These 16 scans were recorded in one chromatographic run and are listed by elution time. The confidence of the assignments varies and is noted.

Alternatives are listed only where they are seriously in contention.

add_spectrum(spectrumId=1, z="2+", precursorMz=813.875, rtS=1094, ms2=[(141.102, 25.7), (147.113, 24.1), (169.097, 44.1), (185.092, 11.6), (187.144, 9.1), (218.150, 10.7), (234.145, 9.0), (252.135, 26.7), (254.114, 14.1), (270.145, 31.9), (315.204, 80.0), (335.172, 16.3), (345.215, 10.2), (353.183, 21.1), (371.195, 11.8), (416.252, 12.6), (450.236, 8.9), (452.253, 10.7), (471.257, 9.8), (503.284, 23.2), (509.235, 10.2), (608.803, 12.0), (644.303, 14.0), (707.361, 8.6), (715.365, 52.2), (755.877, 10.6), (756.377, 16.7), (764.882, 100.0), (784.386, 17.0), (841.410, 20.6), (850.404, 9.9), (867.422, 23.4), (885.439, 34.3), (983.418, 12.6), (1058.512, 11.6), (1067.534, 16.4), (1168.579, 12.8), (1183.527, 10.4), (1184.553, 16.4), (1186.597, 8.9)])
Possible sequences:
  RSPSTDITAEGS(ph)PTK	0.90
Calculated mass: 1625.7298 Da; Matched intensity: 25%; Protein: Potassium voltage-gated channel subfamily KQT member 5 (Kcnq5, Q9JK45); Species: Mus musculus
Assignments:
y1 147.113
y3 345.215
y5-H3PO4 471.257
b6 644.303
p-H3PO4²⁺ 764.882
b8-NH3 841.410
b10 1058.512
b12-H3PO4 1184.553

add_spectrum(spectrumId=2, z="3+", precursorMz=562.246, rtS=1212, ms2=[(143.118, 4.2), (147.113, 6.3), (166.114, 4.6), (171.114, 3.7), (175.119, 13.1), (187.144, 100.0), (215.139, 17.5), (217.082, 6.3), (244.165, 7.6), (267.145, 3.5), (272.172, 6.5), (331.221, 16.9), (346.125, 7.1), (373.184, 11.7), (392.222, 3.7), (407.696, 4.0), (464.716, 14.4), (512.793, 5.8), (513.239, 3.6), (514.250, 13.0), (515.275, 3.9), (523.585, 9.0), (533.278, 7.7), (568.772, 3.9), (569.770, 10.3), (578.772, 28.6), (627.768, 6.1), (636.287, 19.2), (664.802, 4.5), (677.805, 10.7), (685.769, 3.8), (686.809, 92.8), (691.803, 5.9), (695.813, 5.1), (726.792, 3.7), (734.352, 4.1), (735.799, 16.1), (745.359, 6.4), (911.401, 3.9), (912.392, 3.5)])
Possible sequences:
  TLTDEVNS(ph)PDSDRR	0.99
Calculated mass: 1683.7101 Da; Matched intensity: 78%; Protein: SWI/SNF complex subunit SMARCC2 (Smarcc2, Q6PDG5); Species: Mus musculus
Assignments:
y2²⁺ 166.114
y1 175.119
a2 187.144
b2 215.139
int TD 217.082
y4²⁺ 267.145
y2 331.221
int TDE 346.125
y6²⁺ 373.184
y7-H3PO4²⁺ 407.696
y8-H3PO4²⁺ 464.716
y9-H3PO4²⁺ 514.250
y4-H2O 515.275
y4 533.278
y10-H3PO4²⁺ 578.772
y11-H3PO4²⁺ 636.287
y12-H3PO4²⁺ 686.809
y12-H2O²⁺ 726.792
y12²⁺ 735.799
y6 745.359

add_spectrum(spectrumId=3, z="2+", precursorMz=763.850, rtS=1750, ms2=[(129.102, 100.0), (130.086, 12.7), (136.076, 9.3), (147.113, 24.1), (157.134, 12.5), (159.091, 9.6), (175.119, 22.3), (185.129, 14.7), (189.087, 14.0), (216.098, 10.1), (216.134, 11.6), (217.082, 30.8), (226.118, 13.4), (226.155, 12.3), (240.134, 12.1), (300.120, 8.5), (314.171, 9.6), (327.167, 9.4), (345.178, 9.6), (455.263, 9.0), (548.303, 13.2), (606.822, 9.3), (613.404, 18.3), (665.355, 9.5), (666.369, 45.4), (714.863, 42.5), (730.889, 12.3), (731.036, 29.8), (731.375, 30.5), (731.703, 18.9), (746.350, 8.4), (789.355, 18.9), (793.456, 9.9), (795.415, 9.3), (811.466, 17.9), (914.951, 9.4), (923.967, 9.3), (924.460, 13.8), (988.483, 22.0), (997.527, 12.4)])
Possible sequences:
  SETNWES(ph)PKQIK	0.85
Calculated mass: 1525.6814 Da; Matched intensity: 42%; Protein: Protein LYRIC (Mtdh, Q80WJ7); Species: Mus musculus
Assignments:
y1-H2O 129.102
y1-NH3 130.086
y1 147.113
imm. W 159.091
a2 189.087
b2 217.082
b3-H2O 300.120
y10-H3PO4²⁺ 606.822
y5 613.404
p-H3PO4²⁺ 714.863
y7-H3PO4 811.466
y8-H3PO4 997.527

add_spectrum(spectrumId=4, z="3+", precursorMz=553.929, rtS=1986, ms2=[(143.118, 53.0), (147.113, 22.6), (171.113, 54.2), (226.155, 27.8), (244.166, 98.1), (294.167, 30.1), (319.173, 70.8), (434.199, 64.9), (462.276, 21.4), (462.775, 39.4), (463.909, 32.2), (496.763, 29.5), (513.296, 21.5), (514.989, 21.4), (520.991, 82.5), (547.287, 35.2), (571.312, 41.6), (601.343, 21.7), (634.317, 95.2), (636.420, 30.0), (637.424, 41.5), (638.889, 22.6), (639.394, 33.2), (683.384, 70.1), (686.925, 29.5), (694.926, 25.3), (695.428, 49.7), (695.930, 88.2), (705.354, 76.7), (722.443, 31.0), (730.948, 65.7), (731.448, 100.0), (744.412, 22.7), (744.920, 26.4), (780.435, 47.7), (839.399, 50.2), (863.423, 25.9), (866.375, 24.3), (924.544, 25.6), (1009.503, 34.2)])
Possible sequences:
  SRTAS(ph)LTSAASIDGSR	0.40
  S(ph)RTASLTSAASIDGSR	0.30
  SRT(ph)ASLTSAASIDGSR	0.10
Protein: Protein NDRG2 (Ndrg2, Q9QYG0); Species: Mus musculus
Assignments for the leading candidate:
y3 319.173
y4 434.199
y5 547.287
y6 634.317
y7 705.354
y9 863.423
b8-H2O 866.375

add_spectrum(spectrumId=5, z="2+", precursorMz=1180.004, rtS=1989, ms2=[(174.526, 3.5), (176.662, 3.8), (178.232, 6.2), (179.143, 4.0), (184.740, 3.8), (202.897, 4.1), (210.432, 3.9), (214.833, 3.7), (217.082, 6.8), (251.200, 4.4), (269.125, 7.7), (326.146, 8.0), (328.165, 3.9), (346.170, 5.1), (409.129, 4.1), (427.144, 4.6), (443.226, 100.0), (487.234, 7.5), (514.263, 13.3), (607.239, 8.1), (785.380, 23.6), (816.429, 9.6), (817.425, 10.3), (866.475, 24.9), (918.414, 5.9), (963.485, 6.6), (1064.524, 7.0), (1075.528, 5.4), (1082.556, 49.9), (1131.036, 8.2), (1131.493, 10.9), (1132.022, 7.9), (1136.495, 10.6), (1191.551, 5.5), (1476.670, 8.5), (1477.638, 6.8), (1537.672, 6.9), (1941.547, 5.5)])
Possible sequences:
  SESPTC(cam)KSC(cam)KS(ph)ELPSSAPGGGGV	0.35
  SES(ph)PTC(cam)KSC(cam)KSELPSSAPGGGGV	0.30
  SESPTC(cam)KS(ph)C(cam)KSELPSSAPGGGGV	0.15
Assignments for the leading candidate:
b2 217.082
int PGGG 269.125
int PGGGG 326.146
y5 346.170
y6 443.226
int PTC(cam)K 487.234
y7 514.263
y10 785.380
y22²⁺ 1136.495

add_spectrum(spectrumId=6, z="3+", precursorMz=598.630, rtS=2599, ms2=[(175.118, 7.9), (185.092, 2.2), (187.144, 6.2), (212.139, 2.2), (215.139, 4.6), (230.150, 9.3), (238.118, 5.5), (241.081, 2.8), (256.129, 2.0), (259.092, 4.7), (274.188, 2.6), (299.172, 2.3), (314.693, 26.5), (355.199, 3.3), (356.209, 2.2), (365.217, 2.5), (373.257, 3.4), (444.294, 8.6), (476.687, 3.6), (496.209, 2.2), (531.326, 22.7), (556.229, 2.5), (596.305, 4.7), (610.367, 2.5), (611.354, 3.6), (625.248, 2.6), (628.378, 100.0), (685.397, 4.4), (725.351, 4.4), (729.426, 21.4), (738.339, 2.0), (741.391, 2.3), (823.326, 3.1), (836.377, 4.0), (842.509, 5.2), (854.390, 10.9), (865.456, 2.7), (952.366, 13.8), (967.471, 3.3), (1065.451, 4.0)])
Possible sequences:
  TKS(ph)PAEEELTPSAVVR	0.98
Calculated mass: 1792.8608 Da; Matched intensity: 94%; Protein: Pleckstrin homology domain-containing family A member 6 (Plekha6, Q7TQG1); Species: Mus musculus
Assignments:
y1 175.118
int PS 185.092
int LT-CO 187.144
b2-H2O 212.139
int LT 215.139
b2 230.150
int PSA-H2O 238.118
int EE-H2O 241.081
int PSA 256.129
int EE 259.092
y2 274.188
b3-H3PO4 299.172
y6²⁺ 314.693
int PSAV 355.199
y7-H2O²⁺ 356.209
y7²⁺ 365.217
y3 373.257
y4 444.294
b8²⁺ 476.687
y5 531.326
int PAEEE 556.229
b6-H3PO4 596.305
y6-H2O 610.367
y6-NH3 611.354
y6 628.378
b7-H3PO4 725.351
y7 729.426
b7 823.326
y8 842.509
b8-H3PO4 854.390
b8 952.366
b9-H3PO4 967.471
b9 1065.451

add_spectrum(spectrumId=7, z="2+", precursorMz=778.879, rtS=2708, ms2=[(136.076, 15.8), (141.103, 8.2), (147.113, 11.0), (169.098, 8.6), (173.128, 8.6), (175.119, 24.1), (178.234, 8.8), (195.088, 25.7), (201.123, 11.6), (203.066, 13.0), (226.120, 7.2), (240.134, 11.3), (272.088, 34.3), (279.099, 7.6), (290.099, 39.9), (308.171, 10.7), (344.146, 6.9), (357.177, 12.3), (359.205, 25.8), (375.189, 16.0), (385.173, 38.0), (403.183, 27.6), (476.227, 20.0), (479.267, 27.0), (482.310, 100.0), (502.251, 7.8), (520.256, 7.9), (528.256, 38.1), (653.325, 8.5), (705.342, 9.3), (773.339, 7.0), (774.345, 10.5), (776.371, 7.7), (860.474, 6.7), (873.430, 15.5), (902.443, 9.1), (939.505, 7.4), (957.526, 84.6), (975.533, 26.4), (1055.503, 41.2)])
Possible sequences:
  SDSLVPGTHT(ph)PPIR	0.70
  SDSLVPGT(ph)HTPPIR	0.30
Protein: Phosphatase and actin regulator 1 (Phactr1, Q2M3X8); Species: Mus musculus
Assignments for the leading candidate:
int SL-CO 173.128
y1 175.119
int SL 201.123
b2 203.066
b3-H2O 272.088
b3 290.099
a4 375.189
b4-H2O 385.173
b4 403.183
y9-H3PO4²⁺ 479.267
y4 482.310
b5 502.251
y9²⁺ 528.256
y8-H3PO4 860.474
y9-H3PO4 957.526
y9 1055.503

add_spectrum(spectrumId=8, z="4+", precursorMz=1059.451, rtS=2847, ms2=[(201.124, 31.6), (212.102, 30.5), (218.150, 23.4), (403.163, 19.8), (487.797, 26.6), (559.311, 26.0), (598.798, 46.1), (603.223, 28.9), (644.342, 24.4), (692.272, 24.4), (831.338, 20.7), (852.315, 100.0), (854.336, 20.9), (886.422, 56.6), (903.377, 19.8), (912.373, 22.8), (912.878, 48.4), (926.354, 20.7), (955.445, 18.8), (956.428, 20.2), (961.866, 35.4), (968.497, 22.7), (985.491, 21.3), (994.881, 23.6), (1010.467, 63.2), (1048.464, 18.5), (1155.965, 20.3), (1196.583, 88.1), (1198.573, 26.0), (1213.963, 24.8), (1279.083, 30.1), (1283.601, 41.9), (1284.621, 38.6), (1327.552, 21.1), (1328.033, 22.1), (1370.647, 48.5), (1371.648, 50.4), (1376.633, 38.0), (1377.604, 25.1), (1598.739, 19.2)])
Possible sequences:
  NTADHDES(ph)PPRT(ph)PTGNAPSSESDIDISSPNVSHDESIAK	0.50
  NT(ph)ADHDESPPRT(ph)PTGNAPSSESDIDISSPNVSHDESIAK	0.15
  NTADHDES(ph)PPRTPT(ph)GNAPSSESDIDISSPNVSHDESIAK	0.10
  NT(ph)ADHDES(ph)PPRTPTGNAPSSESDIDISSPNVSHDESIAK	0.05
Assignments for the leading candidate:
y2-NH3 201.124
int PN 212.102
y2 218.150
y11²⁺ 598.798
int PSSESD 603.223
b12-H3PO4²⁺ 692.272
b8-H3PO4 852.315
y8 886.422
b17-H3PO4²⁺ 912.373
b17-H3PO4²⁺ M+1 912.878
y9 985.491
b22-H3PO4²⁺ 1155.965
y11 1196.583
y12 1283.601
y13 1370.647
y13 M+1 1371.648
y15 1598.739

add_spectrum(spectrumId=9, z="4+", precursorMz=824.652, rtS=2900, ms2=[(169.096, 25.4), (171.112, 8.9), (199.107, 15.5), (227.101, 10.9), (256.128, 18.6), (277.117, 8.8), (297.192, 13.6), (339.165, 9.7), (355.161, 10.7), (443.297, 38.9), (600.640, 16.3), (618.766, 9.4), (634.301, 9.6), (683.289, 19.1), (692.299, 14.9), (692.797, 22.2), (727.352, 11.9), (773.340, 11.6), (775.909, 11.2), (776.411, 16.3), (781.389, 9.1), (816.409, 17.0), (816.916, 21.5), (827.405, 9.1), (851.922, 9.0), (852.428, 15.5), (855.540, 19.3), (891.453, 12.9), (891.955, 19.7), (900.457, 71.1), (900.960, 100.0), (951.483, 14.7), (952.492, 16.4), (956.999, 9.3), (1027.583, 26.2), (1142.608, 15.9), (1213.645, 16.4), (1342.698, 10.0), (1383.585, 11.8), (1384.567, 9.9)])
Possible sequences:
  TPSS(ph)PSKSPASFEIPASTTEADGDGLNKPAKK	0.40
  TPSSPSKS(ph)PASFEIPASTTEADGDGLNKPAKK	0.25
  TPS(ph)SPSKSPASFEIPASTTEADGDGLNKPAKK	0.10
  TPSSPSKSPAS(ph)FEIPASTTEADGDGLNKPAKK	0.05
Assignments for the leading candidate:
int PA 169.096
a2 171.112
b2 199.107
int SPA 256.128
int FE 277.117
int KPA 297.192
b4-H3PO4 355.161
y4 443.297
y18³⁺ 600.640
b12-H2O²⁺ 618.766
b13-H2O²⁺ 683.289
b13²⁺ 692.299
b13²⁺ M+1 692.797
y16²⁺ 816.409
y16²⁺ M+1 816.916
b17-H3PO4²⁺ 827.405
y17²⁺ 851.922
y17²⁺ M+1 852.428
y8 855.540
y18-H2O²⁺ 891.453
y18-NH3²⁺ 891.955
y18²⁺ 900.457
y18²⁺ M+1 900.960
y19²⁺ 956.999
y10 1027.583
y11 1142.608
y12 1213.645
y13 1342.698
b13 1383.585

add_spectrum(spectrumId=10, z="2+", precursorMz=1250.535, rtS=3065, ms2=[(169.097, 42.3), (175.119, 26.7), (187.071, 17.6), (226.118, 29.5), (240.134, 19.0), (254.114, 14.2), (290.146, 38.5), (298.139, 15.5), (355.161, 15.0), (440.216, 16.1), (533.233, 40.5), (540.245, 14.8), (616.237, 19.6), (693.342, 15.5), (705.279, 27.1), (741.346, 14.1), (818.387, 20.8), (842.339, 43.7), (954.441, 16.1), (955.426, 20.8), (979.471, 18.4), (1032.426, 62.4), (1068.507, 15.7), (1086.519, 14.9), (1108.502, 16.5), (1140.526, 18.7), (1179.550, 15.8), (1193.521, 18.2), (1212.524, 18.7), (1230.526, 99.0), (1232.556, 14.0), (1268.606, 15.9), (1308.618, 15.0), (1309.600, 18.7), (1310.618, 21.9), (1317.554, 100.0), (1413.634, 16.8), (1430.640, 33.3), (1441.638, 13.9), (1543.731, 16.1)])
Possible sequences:
  QSYGES(ph)PQLLSPTPTEGDQDDR	0.70
  QSY(ph)GESPQLLSPTPTEGDQDDR	0.10
  QS(ph)YGESPQLLSPTPTEGDQDDR	0.05
Assignments for the leading candidate:
y1 175.119
int GE 187.071
int PQ 226.118
y2 290.146
y4 533.233
y6 705.279
y9 1032.426
y11-H2O 1212.524
y11 1230.526
y12 1317.554
y13 1430.640
y14 1543.731

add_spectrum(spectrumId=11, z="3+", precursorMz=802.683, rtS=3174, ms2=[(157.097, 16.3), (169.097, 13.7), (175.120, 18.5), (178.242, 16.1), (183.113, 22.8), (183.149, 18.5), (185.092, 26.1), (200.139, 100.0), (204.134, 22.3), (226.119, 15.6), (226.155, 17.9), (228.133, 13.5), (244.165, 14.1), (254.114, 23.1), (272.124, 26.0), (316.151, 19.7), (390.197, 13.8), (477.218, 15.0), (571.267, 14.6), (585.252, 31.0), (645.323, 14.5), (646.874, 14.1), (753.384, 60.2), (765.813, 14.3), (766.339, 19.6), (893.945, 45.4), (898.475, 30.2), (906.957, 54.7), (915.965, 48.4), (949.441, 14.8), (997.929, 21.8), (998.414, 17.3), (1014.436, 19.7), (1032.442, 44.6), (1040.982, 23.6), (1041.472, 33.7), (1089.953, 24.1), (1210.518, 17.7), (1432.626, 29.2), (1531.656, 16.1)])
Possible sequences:
  NLPSSMFVSSDDASRS(ph)PASGEGK	0.55
  NLPSSMFVSSDDAS(ph)RSPASGEGK	0.15
  NLPSSMFVSS(ph)DDASRSPASGEGK	0.10
  NLPSSMFVS(ph)SDDASRSPASGEGK	0.05
Protein: Lariat debranching enzyme (Dbr1, Q923B1); Species: Mus musculus
Assignments for the leading candidate:
a2 200.139
y2 204.134
b2 228.133
int PSS-H2O 254.114
int PSS 272.124
y3-NH3 316.151
y4 390.197
y7 645.323
y15²⁺ 765.813
y16-H3PO4²⁺ 766.339
y19²⁺ 997.929
y20-H2O²⁺ 1032.442
y21-H3PO4²⁺ 1040.982
y21²⁺ 1089.953
y15-H3PO4 1432.626

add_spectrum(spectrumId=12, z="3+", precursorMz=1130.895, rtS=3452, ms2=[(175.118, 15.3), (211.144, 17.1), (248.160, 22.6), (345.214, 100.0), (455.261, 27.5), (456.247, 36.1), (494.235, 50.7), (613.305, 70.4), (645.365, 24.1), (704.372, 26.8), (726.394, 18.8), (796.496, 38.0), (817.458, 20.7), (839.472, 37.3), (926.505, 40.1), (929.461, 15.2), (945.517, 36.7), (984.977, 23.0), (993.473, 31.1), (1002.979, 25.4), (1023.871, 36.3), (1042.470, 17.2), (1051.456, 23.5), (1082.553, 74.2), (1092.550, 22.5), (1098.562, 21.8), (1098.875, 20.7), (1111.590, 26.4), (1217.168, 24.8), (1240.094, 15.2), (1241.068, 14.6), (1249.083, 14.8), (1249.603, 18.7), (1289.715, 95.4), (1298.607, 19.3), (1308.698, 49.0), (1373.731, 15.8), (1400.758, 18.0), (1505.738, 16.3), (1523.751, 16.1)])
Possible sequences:
  RGAAAADLLSSS(ph)PESQHGGTQPPGGGQPLLQPTK	0.70
  RGAAAADLLSS(ph)SPESQHGGTQPPGGGQPLLQPTK	0.15
Protein: Tyrosine-protein phosphatase non-receptor type 23 (Ptpn23, Q6PB44); Species: Mus musculus
Assignments for the leading candidate:
int PL 211.144
y2 248.160
y3 345.214
y4-H2O 455.261
y4-NH3 456.247
int PPGGGQ 494.235
b7 613.305
y13²⁺ 645.365
b8 726.394
y7 796.496
b9 839.472
b10 926.505
b21-H2O²⁺ 1042.470
b21²⁺ 1051.456
b12-H3PO4 1082.553
b27-H3PO4²⁺ 1249.083
y13 1289.715
y14-NH3 1400.758

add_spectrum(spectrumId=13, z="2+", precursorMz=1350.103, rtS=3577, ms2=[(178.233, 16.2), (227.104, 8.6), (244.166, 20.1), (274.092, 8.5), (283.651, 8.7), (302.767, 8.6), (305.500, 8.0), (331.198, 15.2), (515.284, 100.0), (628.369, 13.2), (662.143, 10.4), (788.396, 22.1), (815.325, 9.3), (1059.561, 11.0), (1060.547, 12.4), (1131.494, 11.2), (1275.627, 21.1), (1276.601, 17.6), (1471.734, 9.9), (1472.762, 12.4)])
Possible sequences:
  DSVDSGSTTPNS(ph)PVSESALC(cam)IPSSPK	0.40
  DSVDSGSTT(ph)PNSPVSESALC(cam)IPSSPK	0.20
  DSVDS(ph)GSTTPNSPVSESALC(cam)IPSSPK	0.05
  DSVDSGS(ph)TTPNSPVSESALC(cam)IPSSPK	0.05
Assignments for the leading candidate:
y2 244.166
y3 331.198
y5 515.284
y6 628.369
y7 788.396
y10 1059.561
y12 1275.627
y14 1471.734

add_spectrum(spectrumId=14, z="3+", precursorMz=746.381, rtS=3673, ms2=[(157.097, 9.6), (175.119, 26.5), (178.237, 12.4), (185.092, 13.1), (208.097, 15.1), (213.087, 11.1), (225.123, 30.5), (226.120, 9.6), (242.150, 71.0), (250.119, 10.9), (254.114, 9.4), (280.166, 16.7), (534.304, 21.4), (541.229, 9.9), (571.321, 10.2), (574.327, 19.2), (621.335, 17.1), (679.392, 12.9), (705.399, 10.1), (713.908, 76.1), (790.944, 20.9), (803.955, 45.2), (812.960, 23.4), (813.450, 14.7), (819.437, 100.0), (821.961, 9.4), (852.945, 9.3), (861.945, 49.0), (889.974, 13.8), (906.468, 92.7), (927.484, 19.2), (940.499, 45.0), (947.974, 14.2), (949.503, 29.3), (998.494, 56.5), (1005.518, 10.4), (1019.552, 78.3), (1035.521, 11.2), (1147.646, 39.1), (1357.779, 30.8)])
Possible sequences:
  LQTGDPTS(ph)PIKLSPTSPVYR	0.98
Calculated mass: 2236.1141 Da; Matched intensity: 74%; Protein: Microtubule-associated tumor suppressor candidate 2 homolog (Mtus2, Q3UHD3); Species: Mus musculus
Assignments:
int SP-CO 157.097
y1 175.119
int SP 185.092
int DP 213.087
b2-NH3 225.123
b2 242.150
y4 534.304
y10²⁺ 574.327
y5 621.335
y12²⁺ 679.392
y13-H3PO4²⁺ 713.908
y15-H3PO4²⁺ 812.960
y7 819.437
y15-H2O²⁺ 852.945
y15²⁺ 861.945
y8 906.468
y17²⁺ 947.974
y18-H3PO4²⁺ 949.503
y18²⁺ 998.494
y9 1019.552
y10 1147.646
y12 1357.779

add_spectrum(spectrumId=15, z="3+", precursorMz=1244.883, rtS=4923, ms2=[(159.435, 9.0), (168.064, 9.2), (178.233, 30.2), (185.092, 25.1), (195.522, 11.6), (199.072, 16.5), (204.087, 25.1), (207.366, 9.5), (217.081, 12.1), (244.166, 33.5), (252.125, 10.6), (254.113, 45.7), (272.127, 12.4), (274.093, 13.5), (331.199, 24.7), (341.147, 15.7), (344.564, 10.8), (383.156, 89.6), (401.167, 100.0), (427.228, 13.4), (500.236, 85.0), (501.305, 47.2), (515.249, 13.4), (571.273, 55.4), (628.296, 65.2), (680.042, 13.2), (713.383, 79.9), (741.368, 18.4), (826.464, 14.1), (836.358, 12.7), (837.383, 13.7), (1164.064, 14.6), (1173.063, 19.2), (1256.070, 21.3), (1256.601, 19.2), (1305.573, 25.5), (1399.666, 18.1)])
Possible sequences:
  (ac)-AASEVAGLGAGTPS(ph)PSESSALC(cam)ASKS(ph)DESLPDGLSPK	0.10
  (ac)-AASEVAGLGAGTPS(ph)PSESSALC(cam)ASKSDES(ph)LPDGLSPK	0.05
  (ac)-AASEVAGLGAGT(ph)PS(ph)PSESSALC(cam)ASKSDESLPDGLSPK	0.05
  (ac)-AASEVAGLGAGTPS(ph)PSESSALC(cam)AS(ph)KSDESLPDGLSPK	0.05
Assignments for the leading candidate:
b2 185.092
int SE-H2O 199.072
int SE 217.081
y2 244.166
b3-H2O 254.113
b3 272.127
y3 331.199
b4-H2O 383.156
b4 401.167
b5 500.236
y5 501.305
b6 571.273
b7 628.296
y7 713.383
b8 741.368
y8 826.464
y24-H3PO4²⁺ 1256.070

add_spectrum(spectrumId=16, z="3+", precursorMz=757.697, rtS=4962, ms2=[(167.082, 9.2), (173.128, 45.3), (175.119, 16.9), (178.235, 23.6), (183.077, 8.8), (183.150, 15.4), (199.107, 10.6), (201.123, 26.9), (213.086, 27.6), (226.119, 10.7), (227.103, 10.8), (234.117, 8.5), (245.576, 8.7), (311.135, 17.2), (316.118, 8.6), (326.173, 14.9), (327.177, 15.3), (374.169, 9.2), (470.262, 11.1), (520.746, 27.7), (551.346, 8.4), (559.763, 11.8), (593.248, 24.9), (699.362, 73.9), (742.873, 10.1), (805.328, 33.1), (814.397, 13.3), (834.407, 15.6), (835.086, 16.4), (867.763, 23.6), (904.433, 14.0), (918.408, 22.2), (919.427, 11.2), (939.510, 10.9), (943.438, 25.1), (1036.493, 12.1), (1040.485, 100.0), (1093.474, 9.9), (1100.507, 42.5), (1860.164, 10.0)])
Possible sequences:
  RTS(ph)PAPDILSLPEDPC(cam)LGPR	0.80
  RT(ph)SPAPDILSLPEDPC(cam)LGPR	0.10
Protein: Capping protein, Arp2/3 and myosin-I linker protein 2 (Carmil2, Q3V3V9); Species: Mus musculus
Assignments for the leading candidate:
int LS-CO 173.128
y1 175.119
int PE-CO 199.107
int LS 201.123
int PD 213.086
int PE 227.103
int PDI 326.173
b3-H3PO4 327.177
y9²⁺ 520.746
b10²⁺ 559.763
b5 593.248
y6 699.362
b7 805.328
y7 814.397
b8 918.408
y8 943.438
y9 1040.485
b10-H2O 1100.507

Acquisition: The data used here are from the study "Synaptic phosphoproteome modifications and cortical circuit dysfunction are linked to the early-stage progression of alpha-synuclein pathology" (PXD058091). Derived from Mus musculus. The sample: strain: C57; material: sensorimotor cortex homogenate; treatment: alpha-synuclein preformed fibrils; time: 3 months post-injection; extract: phosphopeptide enrichment (PolyMAC). Cleavage enzyme: trypsin. The instrument was Orbitrap Fusion Lumos, and the fragmentation method was HCD.